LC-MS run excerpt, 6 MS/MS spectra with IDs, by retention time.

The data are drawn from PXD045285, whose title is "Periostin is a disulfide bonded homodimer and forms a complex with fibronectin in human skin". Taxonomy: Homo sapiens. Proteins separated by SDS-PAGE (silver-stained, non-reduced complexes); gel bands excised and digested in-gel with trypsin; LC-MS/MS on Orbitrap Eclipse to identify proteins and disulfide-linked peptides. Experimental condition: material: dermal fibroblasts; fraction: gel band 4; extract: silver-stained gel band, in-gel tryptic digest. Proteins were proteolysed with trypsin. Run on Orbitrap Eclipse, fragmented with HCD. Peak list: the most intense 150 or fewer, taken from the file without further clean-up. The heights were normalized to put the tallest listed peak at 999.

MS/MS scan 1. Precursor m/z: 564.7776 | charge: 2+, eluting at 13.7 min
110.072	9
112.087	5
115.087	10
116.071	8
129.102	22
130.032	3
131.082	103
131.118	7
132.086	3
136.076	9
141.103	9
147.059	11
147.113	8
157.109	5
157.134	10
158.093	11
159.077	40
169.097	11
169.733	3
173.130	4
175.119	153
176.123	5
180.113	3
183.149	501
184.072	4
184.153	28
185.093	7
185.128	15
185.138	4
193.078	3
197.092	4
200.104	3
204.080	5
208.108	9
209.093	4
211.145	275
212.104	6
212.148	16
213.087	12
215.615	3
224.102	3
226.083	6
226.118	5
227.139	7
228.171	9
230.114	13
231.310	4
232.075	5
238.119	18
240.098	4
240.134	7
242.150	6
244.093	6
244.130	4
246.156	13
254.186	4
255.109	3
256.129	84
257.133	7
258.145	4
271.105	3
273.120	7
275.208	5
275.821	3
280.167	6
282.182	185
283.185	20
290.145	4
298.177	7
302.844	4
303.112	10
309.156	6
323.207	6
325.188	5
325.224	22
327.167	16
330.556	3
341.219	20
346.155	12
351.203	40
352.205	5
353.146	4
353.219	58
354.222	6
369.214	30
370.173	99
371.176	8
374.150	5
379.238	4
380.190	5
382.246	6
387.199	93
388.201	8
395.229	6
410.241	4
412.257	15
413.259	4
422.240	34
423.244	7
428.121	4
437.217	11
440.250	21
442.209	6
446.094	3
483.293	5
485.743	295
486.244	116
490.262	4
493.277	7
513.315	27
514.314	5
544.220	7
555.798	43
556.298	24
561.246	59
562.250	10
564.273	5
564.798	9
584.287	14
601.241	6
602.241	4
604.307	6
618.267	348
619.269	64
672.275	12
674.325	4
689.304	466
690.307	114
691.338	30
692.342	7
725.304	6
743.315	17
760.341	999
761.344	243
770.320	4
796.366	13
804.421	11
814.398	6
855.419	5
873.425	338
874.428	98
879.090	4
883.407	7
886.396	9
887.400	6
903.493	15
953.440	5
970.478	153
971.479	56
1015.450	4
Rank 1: SAPLAAGC[+71.0371]PDR, probable, 90%
Protein: Serine protease HTRA1 (HTRA1, Q92743)
Ions assigned: 175.119 y1, 290.145 y2, 387.199 y3, 561.246 y4, 618.267 y5, 689.304 y6, 760.341 y7, 873.425 y8, 437.217 y8 2+, 970.478 y9, 485.743 y9 2+, 159.077 b2, 256.129 b3, 369.214 b4, 440.250 b5, 157.109 y1-H2O, 158.093 y1-NH3, 273.120 y2-NH3, 370.173 y3-NH3, 544.220 y4-NH3, 601.241 y5-NH3, 672.275 y6-NH3, 743.315 y7-NH3, 855.419 y8-H2O, 238.119 b3-H2O, 351.203 b4-H2O, 422.240 b5-H2O, 493.277 b6-H2O, 131.082 a2, 341.219 a4, 412.257 a5, 141.103 internal AP-CO, 157.134 internal LA-CO, 169.097 internal AP, 183.149 internal PL-CO, 185.093 internal PD-CO, 185.128 internal LA, 200.104 internal AAG, 204.080 internal GC[+71.0371]-CO, 211.145 internal PL, 213.087 internal PD, 232.075 internal GC[+71.0371], 282.182 internal APL, 303.112 internal AGC[+71.0371], 353.219 internal APLA, 374.150 internal AAGC[+71.0371], 410.241 internal PLAAG, 584.287 internal PLAAGC[+71.0371], 112.087 R-NH3 immonium, 132.086 a2 isotope, 176.123 y1 isotope, 184.153 internal PL-CO isotope, 212.148 internal PL isotope, 257.133 b3 isotope, 283.185 internal APL isotope, 352.205 b4-H2O isotope, 354.222 internal APLA isotope, 371.176 y3-NH3 isotope, 388.201 y3 isotope, 413.259 a5 isotope, 423.244 b5-H2O isotope, 486.244 y9 2+ isotope, 562.250 y4 isotope, 602.241 y5-NH3 isotope, 619.269 y5 isotope, 690.307 y6 isotope, 761.344 y7 isotope, 874.428 y8 isotope, 971.479 y9 isotope

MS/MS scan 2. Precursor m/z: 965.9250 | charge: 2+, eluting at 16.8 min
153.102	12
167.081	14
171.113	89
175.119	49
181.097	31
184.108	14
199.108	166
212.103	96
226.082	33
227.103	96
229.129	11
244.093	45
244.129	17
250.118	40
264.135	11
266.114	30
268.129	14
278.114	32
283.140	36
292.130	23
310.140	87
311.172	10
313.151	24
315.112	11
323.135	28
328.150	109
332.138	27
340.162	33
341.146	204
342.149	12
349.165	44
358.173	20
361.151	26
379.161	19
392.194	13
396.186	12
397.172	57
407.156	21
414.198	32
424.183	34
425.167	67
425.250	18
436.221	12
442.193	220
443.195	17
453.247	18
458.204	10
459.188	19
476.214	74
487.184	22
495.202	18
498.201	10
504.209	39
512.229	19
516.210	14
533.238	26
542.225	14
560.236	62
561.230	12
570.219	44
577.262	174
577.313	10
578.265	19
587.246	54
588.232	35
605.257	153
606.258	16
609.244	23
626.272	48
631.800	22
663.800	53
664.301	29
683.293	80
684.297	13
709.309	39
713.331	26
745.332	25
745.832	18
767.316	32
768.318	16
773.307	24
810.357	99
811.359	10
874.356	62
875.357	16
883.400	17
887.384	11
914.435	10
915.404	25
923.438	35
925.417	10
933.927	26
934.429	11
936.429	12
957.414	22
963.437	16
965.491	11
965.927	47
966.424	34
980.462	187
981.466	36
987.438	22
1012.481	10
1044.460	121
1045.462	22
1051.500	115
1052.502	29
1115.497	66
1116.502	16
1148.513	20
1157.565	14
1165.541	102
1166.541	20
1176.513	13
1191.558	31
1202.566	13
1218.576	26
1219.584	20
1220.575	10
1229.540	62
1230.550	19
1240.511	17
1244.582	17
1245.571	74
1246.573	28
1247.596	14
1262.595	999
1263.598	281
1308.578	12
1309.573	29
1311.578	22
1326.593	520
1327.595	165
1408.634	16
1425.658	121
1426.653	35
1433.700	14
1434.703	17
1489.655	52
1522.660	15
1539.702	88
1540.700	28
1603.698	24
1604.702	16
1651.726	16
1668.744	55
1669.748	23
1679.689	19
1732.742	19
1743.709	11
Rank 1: TPENYPNAGLTM[+15.9949]NYC[+71.0371]R, probable, 90%
Protein: Plasminogen (PLG, P00747)
Ions assigned: 175.119 y1, 349.165 y2, 512.229 y3, 626.272 y4, 773.307 y5, 874.356 y6, 987.438 y7, 1044.460 y8, 1115.497 y9, 1229.540 y10, 1326.593 y11, 663.800 y11 2+, 1489.655 y12, 745.332 y12 2+, 1603.698 y13, 1732.742 y14, 915.404 y15 2+, 199.108 b2, 328.150 b3, 442.193 b4, 605.257 b5, 887.384 b8, 332.138 y2-NH3, 495.202 y3-NH3, 609.244 y4-NH3, 709.309 y5-CH4SO, 810.357 y6-CH4SO, 923.438 y7-CH4SO, 980.462 y8-CH4SO, 1051.500 y9-CH4SO, 1165.541 y10-CH4SO, 1262.595 y11-CH4SO, 1308.578 y11-H2O, 1309.573 y11-NH3, 631.800 y11-CH4SO 2+, 1425.658 y12-CH4SO, 713.331 y12-CH4SO 2+, 1539.702 y13-CH4SO, 1668.744 y14-CH4SO, 883.400 y15-CH4SO 2+, 181.097 b2-H2O, 310.140 b3-H2O, 424.183 b4-H2O, 425.167 b4-NH3, 587.246 b5-H2O, 588.232 b5-NH3, 171.113 a2, 414.198 a4, 577.262 a5, 933.927 parent-CH4SO 2+, 957.414 parent-NH3 2+, 965.927 parent 2+, 283.140 internal PNA, 323.135 internal PEN-H2O, 340.162 internal PNAG, 341.146 internal PEN, 407.156 internal ENY, 453.247 internal PNAGL, 476.214 internal LTM[+15.9949]N, 504.209 internal PENY, 342.149 internal PEN isotope, 443.195 b4 isotope, 578.265 a5 isotope, 606.258 b5 isotope, 664.301 y11 2+ isotope, 745.832 y12 2+ isotope, 811.359 y6-CH4SO isotope, 875.357 y6 isotope, 934.429 parent-CH4SO 2+ isotope, 966.424 parent 2+ isotope, 981.466 y8-CH4SO isotope, 1045.462 y8 isotope, 1052.502 y9-CH4SO isotope, 1116.502 y9 isotope, 1166.541 y10-CH4SO isotope, 1230.550 y10 isotope, 1263.598 y11-CH4SO isotope, 1327.595 y11 isotope, 1426.653 y12-CH4SO isotope, 1540.700 y13-CH4SO isotope, 1604.702 y13 isotope, 1669.748 y14-CH4SO isotope

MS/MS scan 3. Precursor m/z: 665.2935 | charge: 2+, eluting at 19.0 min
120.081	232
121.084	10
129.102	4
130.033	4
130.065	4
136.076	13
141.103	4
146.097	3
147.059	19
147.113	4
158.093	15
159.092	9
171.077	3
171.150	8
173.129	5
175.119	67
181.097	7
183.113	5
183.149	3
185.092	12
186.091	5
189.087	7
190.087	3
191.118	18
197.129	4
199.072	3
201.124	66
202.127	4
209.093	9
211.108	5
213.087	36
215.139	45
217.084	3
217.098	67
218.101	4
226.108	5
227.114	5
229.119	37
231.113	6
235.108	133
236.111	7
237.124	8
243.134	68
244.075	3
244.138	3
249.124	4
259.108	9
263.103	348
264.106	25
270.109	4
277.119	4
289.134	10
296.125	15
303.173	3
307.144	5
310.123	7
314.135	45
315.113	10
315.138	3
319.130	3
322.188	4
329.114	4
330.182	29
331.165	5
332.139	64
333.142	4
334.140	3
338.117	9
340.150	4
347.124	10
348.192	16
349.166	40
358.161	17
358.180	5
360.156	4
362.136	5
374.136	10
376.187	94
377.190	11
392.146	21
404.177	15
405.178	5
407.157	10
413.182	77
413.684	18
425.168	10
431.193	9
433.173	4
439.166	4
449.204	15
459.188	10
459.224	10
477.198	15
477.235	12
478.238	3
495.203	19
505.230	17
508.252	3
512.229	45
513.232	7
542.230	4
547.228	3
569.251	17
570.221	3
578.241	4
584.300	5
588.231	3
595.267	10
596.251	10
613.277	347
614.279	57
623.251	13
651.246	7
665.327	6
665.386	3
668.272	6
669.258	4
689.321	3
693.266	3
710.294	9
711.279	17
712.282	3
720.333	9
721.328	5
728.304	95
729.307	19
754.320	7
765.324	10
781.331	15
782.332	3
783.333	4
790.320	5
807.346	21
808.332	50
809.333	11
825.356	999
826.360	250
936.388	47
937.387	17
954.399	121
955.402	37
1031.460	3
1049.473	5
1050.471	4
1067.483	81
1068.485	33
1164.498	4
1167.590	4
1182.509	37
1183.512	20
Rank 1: FDLEPDTYC[+71.0371]R, probable, 90%
Protein: Procollagen C-endopeptidase enhancer 1 (PCOLCE, Q15113)
Ions assigned: 175.119 y1, 349.166 y2, 512.229 y3, 613.277 y4, 728.304 y5, 825.356 y6, 413.182 y6 2+, 954.399 y7, 1067.483 y8, 1182.509 y9, 263.103 b2, 376.187 b3, 505.230 b4, 158.093 y1-NH3, 332.139 y2-NH3, 495.203 y3-NH3, 595.267 y4-H2O, 596.251 y4-NH3, 710.294 y5-H2O, 711.279 y5-NH3, 807.346 y6-H2O, 808.332 y6-NH3, 404.177 y6-H2O 2+, 936.388 y7-H2O, 1049.473 y8-H2O, 1164.498 y9-H2O, 358.180 b3-H2O, 235.108 a2, 348.192 a3, 477.235 a4, 185.092 internal PD-CO, 189.087 internal DT-CO, 199.072 internal DT-H2O, 201.124 internal DL-CO, 213.087 internal PD, 215.139 internal LE-CO, 217.084 internal DT, 229.119 internal DL, 243.134 internal LE, 296.125 internal PDT-H2O, 310.123 internal YC[+71.0371]-CO, 314.135 internal PDT, 338.117 internal YC[+71.0371], 340.150 internal DLE-H2O, 358.161 internal DLE, 439.166 internal TYC[+71.0371], 477.198 internal PDTY, 651.246 internal PDTYC[+71.0371], 120.081 F immonium, 136.076 Y immonium, 121.084 F immonium isotope, 202.127 internal DL-CO isotope, 236.111 a2 isotope, 244.138 internal LE isotope, 264.106 b2 isotope, 315.138 internal PDT isotope, 333.142 y2-NH3 isotope, 377.190 b3 isotope, 413.684 y6 2+ isotope, 478.238 a4 isotope, 513.232 y3 isotope, 614.279 y4 isotope, 712.282 y5-NH3 isotope, 729.307 y5 isotope, 809.333 y6-NH3 isotope, 826.360 y6 isotope, 937.387 y7-H2O isotope, 955.402 y7 isotope, 1050.471 y8-H2O isotope, 1068.485 y8 isotope, 1183.512 y9 isotope

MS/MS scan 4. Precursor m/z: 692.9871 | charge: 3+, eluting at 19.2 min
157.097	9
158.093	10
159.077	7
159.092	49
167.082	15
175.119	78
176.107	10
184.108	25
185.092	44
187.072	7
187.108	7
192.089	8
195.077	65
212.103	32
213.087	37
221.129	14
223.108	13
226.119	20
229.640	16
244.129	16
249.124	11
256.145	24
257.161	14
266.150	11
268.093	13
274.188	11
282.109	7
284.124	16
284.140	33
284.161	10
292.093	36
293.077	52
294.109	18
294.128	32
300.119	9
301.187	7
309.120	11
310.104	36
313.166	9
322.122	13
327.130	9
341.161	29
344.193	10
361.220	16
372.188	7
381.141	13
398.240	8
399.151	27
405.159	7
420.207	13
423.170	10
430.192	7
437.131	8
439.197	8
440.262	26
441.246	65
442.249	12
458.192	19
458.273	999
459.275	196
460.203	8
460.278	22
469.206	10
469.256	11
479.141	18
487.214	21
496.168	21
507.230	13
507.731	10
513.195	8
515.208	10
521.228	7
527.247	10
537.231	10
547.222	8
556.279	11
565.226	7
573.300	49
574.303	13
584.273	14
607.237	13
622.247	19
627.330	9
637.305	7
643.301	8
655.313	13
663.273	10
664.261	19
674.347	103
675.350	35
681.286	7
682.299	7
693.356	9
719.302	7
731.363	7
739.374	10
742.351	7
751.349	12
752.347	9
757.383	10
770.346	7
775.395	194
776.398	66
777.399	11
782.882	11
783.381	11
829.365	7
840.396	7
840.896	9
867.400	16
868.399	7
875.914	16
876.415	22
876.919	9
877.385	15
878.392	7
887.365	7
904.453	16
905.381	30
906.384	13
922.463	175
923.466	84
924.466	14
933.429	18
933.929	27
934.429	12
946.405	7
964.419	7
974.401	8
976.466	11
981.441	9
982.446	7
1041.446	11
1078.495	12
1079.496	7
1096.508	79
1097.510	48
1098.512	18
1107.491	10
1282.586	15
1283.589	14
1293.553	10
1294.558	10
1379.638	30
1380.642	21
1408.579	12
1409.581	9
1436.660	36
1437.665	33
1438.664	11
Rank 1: NPDADKGPWC[+71.0371]FTTDPSVR, probable, 90%
Protein: Plasminogen (PLG, P00747)
Ions assigned: 175.119 y1, 274.188 y2, 361.220 y3, 458.273 y4, 229.640 y4 2+, 573.300 y5, 674.347 y6, 775.395 y7, 922.463 y8, 1096.508 y9, 1282.586 y10, 1379.638 y11, 1436.660 y12, 782.882 y13 2+, 840.396 y14 2+, 875.914 y15 2+, 933.429 y16 2+, 212.103 b2, 327.130 b3, 513.195 b5, 981.441 b9, 158.093 y1-NH3, 257.161 y2-NH3, 344.193 y3-NH3, 440.262 y4-H2O, 441.246 y4-NH3, 221.129 y4-NH3 2+, 757.383 y7-H2O, 904.453 y8-H2O, 1078.495 y9-H2O, 867.400 y15-NH3 2+, 195.077 b2-NH3, 309.120 b3-H2O, 310.104 b3-NH3, 381.141 b4-NH3, 496.168 b5-NH3, 681.286 b7-NH3, 964.419 b9-NH3, 184.108 a2, 157.097 internal PS-CO, 159.077 internal DA-CO, 167.082 internal PS-H2O, 185.092 internal PS, 187.072 internal DA, 187.108 internal SV, 213.087 internal PD, 244.129 internal DK, 249.124 internal FT, 256.145 internal PW-CO, 266.150 internal PSV-H2O, 282.109 internal DPS-H2O, 284.124 internal PDA, 284.140 internal PW, 284.161 internal PSV, 294.128 internal C[+71.0371]F-CO, 300.119 internal DPS, 322.122 internal C[+71.0371]F, 341.161 internal GPW, 372.188 internal ADKG, 399.151 internal PDAD, 405.159 internal C[+71.0371]FT-H2O, 423.170 internal C[+71.0371]FT, 430.192 internal DADK, 469.256 internal KGPW, 515.208 internal GPWC[+71.0371], 527.247 internal PDADK, 159.092 W immonium, 442.249 y4-NH3 isotope, 459.275 y4 isotope, 460.278 y4 2nd isotope, 574.303 y5 isotope, 675.350 y6 isotope, 776.398 y7 isotope, 777.399 y7 2nd isotope, 783.381 y13 2+ isotope, 840.896 y14 2+ isotope, 876.415 y15 2+ isotope, 876.919 y15 2+ 2nd isotope, 923.466 y8 isotope, 924.466 y8 2nd isotope, 933.929 y16 2+ isotope, 934.429 y16 2+ 2nd isotope, 982.446 b9 isotope, 1079.496 y9-H2O isotope, 1097.510 y9 isotope, 1098.512 y9 2nd isotope, 1283.589 y10 isotope, 1380.642 y11 isotope, 1437.665 y12 isotope, 1438.664 y12 2nd isotope

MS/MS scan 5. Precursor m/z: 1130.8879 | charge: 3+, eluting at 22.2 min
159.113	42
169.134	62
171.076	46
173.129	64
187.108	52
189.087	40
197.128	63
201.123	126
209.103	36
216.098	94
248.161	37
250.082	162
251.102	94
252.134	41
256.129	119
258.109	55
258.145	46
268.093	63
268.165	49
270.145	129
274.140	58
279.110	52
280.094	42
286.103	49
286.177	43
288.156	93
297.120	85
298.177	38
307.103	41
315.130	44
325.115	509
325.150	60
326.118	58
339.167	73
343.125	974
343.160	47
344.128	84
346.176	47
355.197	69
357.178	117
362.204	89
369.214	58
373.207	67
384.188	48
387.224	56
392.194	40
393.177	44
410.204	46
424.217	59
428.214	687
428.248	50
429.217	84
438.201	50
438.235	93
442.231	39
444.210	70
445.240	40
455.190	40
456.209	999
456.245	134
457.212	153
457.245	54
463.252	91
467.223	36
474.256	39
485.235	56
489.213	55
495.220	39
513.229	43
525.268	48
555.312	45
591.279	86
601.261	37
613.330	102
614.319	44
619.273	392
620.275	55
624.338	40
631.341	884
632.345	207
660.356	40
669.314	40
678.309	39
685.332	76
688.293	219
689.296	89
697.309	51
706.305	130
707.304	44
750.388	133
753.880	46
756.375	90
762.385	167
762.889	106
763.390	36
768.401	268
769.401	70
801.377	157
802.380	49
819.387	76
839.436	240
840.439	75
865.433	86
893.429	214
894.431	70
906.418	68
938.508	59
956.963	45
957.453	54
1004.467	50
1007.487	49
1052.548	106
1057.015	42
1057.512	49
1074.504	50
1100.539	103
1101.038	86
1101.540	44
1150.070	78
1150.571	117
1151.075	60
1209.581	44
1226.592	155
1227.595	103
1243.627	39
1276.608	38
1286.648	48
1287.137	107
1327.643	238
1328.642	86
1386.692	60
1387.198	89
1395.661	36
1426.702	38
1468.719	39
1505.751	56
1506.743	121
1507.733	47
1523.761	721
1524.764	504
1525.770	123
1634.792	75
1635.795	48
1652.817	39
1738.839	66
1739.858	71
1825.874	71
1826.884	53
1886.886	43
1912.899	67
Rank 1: [-17.0265]-QSSGLYSLSSVVSVTSSSQPVTC[+71.0371]NVAHPATNTK, probable, 90%
Ions assigned: 248.161 y2, 362.204 y3, 463.252 y4, 631.341 y6, 768.401 y7, 839.436 y8, 938.508 y9, 1052.548 y10, 1226.592 y11, 1327.643 y12, 1426.702 y13, 1523.761 y14, 762.385 y14 2+, 1738.839 y16, 1825.874 y17, 956.963 y18 2+, 1007.487 y19 2+, 1057.015 y20 2+, 1100.539 y21 2+, 1150.070 y22 2+, 1286.648 y25 2+, 1386.692 y27 2+, 286.103 b3, 343.125 b4, 456.209 b5, 619.273 b6, 706.305 b7, 819.387 b8, 906.418 b9, 445.240 y4-H2O, 613.330 y6-H2O, 614.319 y6-NH3, 750.388 y7-H2O, 1505.751 y14-H2O, 1506.743 y14-NH3, 753.880 y14-NH3 2+, 268.093 b3-H2O, 325.115 b4-H2O, 438.201 b5-H2O, 601.261 b6-H2O, 688.293 b7-H2O, 801.377 b8-H2O, 1074.504 b11-H2O, 1634.792 b17-H2O, 171.076 a2, 258.109 a3, 315.130 a4, 428.214 a5, 591.279 a6, 678.309 a7, 159.113 internal SV-CO, 169.134 internal PV-CO, 173.129 internal SL-CO, 187.108 internal SV, 189.087 internal TS, 197.128 internal PV, 201.123 internal SL, 209.103 internal AH, 216.098 internal SQ, 251.102 internal YS, 252.134 internal PAT-H2O, 256.129 internal SSV-H2O, 258.145 internal SGL, 268.165 internal SVV-H2O, 270.145 internal PAT, 274.140 internal SSV, 286.177 internal SVV, 288.156 internal SLS, 298.177 internal PVT, 373.207 internal SSVV, 384.188 internal PATN, 387.224 internal LSSV, 485.235 internal PATNT, 489.213 internal VTC[+71.0371]N, 685.332 internal PVTC[+71.0371]NV, 326.118 b4-H2O isotope, 344.128 b4 isotope, 429.217 a5 isotope, 457.212 b5 isotope, 620.275 b6 isotope, 632.345 y6 isotope, 689.296 b7-H2O isotope, 707.304 b7 isotope, 762.889 y14 2+ isotope, 763.390 y14 2+ 2nd isotope, 769.401 y7 isotope, 802.380 b8-H2O isotope, 840.439 y8 isotope, 1057.512 y20 2+ isotope, 1101.038 y21 2+ isotope, 1101.540 y21 2+ 2nd isotope, 1150.571 y22 2+ isotope, 1151.075 y22 2+ 2nd isotope, 1227.595 y11 isotope, 1328.642 y12 isotope, 1387.198 y27 2+ isotope, 1524.764 y14 isotope, 1525.770 y14 2nd isotope, 1635.795 b17-H2O isotope, 1826.884 y17 isotope

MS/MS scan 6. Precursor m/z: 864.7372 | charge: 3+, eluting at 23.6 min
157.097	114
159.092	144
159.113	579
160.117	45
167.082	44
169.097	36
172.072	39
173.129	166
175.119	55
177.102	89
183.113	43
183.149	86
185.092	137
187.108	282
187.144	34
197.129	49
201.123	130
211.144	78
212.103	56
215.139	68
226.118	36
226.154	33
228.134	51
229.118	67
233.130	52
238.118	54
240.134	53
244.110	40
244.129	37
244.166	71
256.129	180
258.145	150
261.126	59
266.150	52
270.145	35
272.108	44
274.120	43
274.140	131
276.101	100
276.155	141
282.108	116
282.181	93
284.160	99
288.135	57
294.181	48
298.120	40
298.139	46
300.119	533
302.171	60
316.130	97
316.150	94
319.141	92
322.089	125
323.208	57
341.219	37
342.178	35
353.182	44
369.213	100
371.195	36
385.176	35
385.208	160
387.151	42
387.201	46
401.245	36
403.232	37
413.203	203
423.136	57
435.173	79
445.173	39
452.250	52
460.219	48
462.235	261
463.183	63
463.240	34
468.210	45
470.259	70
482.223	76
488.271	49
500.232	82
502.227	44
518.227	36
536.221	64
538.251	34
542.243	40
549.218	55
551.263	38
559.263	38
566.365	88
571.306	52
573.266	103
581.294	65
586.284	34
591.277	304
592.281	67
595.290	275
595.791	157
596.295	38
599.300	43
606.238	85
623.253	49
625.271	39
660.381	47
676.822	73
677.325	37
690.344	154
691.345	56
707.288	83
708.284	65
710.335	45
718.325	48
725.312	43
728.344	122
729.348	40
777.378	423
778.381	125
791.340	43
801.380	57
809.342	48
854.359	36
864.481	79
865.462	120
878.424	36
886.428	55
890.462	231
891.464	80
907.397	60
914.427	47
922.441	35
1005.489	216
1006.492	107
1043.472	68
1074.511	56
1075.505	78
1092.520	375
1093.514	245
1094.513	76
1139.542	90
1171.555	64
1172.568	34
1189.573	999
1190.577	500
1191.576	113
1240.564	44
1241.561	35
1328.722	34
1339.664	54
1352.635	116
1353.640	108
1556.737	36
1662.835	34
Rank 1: SVSLTC[+71.0371]M[+15.9949]INGFYPSDISVEWEK, probable, 90%
Ions assigned: 276.155 y2, 462.235 y3, 591.277 y4, 690.344 y5, 777.378 y6, 890.462 y7, 1005.489 y8, 1092.520 y9, 1189.573 y10, 595.290 y10 2+, 1352.635 y11, 676.822 y11 2+, 1556.737 y13, 187.108 b2, 274.140 b3, 488.271 b5, 922.441 b8, 1240.564 b11, 258.145 y2-H2O, 573.266 y4-H2O, 1074.511 y9-H2O, 538.251 y9-NH3 2+, 1171.555 y10-H2O, 586.284 y10-H2O 2+, 169.097 b2-H2O, 256.129 b3-H2O, 369.213 b4-H2O, 470.259 b5-H2O, 791.340 b7-H2O, 159.113 a2, 157.097 internal PS-CO, 167.082 internal PS-H2O, 172.072 internal NG, 173.129 internal SL-CO, 183.113 internal SL-H2O, 185.092 internal PS, 187.144 internal LT-CO, 197.129 internal LT-H2O, 201.123 internal SL, 215.139 internal LT, 228.134 internal IN, 229.118 internal DI, 233.130 internal M[+15.9949]I-CO, 261.126 internal M[+15.9949]I, 276.101 internal TC[+71.0371], 282.108 internal PSD-H2O, 284.160 internal SLT-H2O, 288.135 internal EW-CO, 298.120 internal EW-H2O, 298.139 internal SDI-H2O, 300.119 internal PSD, 302.171 internal SLT, 316.130 internal EW, 316.150 internal SDI, 319.141 internal NGF, 322.089 internal C[+71.0371]M[+15.9949], 413.203 internal PSDI, 423.136 internal TC[+71.0371]M[+15.9949], 435.173 internal C[+71.0371]M[+15.9949]I, 445.173 internal EWE, 463.183 internal YPSD, 500.232 internal PSDIS, 502.227 internal SVEW, 536.221 internal LTC[+71.0371]M[+15.9949], 549.218 internal C[+71.0371]M[+15.9949]IN, 599.300 internal PSDISV, 159.092 W immonium, 160.117 a2 isotope, 463.240 y3 isotope, 592.281 y4 isotope, 595.791 y10 2+ isotope, 596.295 y10 2+ 2nd isotope, 677.325 y11 2+ isotope, 691.345 y5 isotope, 778.381 y6 isotope, 891.464 y7 isotope, 1006.492 y8 isotope, 1093.514 y9 isotope, 1094.513 y9 2nd isotope, 1190.577 y10 isotope, 1191.576 y10 2nd isotope, 1241.561 b11 isotope, 1353.640 y11 isotope